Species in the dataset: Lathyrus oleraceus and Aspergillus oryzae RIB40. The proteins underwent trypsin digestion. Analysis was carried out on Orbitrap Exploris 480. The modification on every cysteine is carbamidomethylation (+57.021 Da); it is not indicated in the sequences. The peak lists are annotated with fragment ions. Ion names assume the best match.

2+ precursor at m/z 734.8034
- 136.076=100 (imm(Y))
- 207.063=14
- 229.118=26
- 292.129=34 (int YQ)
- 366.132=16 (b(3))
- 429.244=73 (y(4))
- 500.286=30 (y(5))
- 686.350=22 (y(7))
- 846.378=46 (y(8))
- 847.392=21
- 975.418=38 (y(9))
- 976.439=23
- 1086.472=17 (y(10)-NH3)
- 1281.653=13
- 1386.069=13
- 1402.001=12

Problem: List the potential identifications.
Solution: SDYQECADAPGQK
P(correct): 0.99
Also possible: -

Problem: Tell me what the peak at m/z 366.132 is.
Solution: What appears at m/z 366.132 is b(3), namely the first 3 residues (SDY), charge 1+.

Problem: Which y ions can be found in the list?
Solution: y4, y5, y7, y8 and y9.